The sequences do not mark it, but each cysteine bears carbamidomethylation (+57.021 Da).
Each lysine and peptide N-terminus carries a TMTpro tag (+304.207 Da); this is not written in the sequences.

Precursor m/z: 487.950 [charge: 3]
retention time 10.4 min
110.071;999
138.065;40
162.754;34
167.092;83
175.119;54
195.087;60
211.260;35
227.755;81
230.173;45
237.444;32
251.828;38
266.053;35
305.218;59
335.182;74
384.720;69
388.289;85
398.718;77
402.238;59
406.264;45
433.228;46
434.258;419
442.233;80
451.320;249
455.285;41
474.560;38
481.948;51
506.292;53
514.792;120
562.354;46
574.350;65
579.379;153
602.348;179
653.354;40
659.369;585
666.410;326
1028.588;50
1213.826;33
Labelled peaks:
m/z 451.320: y1+ +K
m/z 579.379: y2+ +Q
m/z 666.410: y3+ +S
m/z 402.238: y4++ +H
m/z 1028.588: y7+ +PAG
m/z 514.792: y7++
m/z 434.258: b1+ +E
m/z 602.348: b3+ +PA
m/z 659.369: b4+ +G
m/z 398.718: b5++ +H
m/z 442.233: b6++ +S
m/z 562.354: y2-NH3+
m/z 433.228: b6-H2O++
m/z 406.264: a1+
m/z 574.350: a3+
m/z 481.948: prec-H2O+++
m/z 167.092: internal-GH-CO
m/z 195.087: internal-GH
m/z 110.071: immonium H
Sequences that fit: {"EPAGHSQK": "confident"}
PTMs: only the fixed ones
Molecular formula: C51[13C]14H106N14[15N]4O19
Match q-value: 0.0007
From protein: Protein RRP5 homolog (PDCD11, Q14690)
Position in protein: 621-628
Species: Homo sapiens
Observed mass: 1460.828 Da

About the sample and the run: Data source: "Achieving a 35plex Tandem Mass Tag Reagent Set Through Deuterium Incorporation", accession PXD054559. Species of origin: Homo sapiens. Recorded for this sample: material: cells. The digestion used trypsin. The spectra were recorded with HCD fragmentation.